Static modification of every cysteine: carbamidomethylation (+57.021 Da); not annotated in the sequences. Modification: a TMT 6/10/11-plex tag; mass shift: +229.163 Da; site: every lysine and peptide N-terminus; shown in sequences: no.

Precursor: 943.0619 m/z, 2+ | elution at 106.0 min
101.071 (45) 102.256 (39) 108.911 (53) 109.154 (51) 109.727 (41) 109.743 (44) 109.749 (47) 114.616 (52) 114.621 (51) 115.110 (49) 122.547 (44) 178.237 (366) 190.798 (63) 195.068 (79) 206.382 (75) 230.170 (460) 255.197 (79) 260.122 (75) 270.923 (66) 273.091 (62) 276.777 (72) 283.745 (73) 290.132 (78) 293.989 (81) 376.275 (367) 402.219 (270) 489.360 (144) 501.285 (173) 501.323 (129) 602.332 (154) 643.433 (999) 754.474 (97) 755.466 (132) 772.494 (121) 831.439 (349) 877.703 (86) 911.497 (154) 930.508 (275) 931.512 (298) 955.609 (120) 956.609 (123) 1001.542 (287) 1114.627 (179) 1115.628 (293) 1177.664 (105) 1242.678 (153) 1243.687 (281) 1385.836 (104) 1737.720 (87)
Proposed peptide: GDVTTQVALQPGLK (confident)
PTMs: only the fixed ones; Elemental formula: C78[13C]8H147N19[15N]2O25; Monoisotopic mass: 1884.1086 Da; Precursor mass error: +0.3 ppm; Matched intensity: 58%; Backbone bonds with an ion: 10 of 13; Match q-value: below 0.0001; Protein's organism: Felis catus; Observed mass: 1884.109 Da; Residues the ladder does not order: G1-D2, T5-Q6, P11-G12
Peak identities: 643.433 -> y4; 230.170 -> tag ion; 376.275 -> y1; 831.439 -> b6; 931.512 -> b7 isotope; 1001.542 -> b8; 930.508 -> b7; 402.219 -> b2; 1114.627 -> b9; 501.285 -> b3; 602.332 -> b4; 1242.678 -> b10; 489.360 -> y2; 956.609 -> y7 isotope; 955.609 -> y7; 101.071 -> imm(Q)

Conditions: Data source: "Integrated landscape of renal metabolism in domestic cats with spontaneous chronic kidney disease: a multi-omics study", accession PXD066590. organism=Felis catus. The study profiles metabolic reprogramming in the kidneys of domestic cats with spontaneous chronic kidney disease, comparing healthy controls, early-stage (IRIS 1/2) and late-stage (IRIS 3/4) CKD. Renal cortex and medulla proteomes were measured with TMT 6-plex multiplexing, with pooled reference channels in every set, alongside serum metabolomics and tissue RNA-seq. Conditions of this sample: material: kidney cortex. Proteolytic enzyme: trypsin. The data come from Orbitrap Fusion Lumos.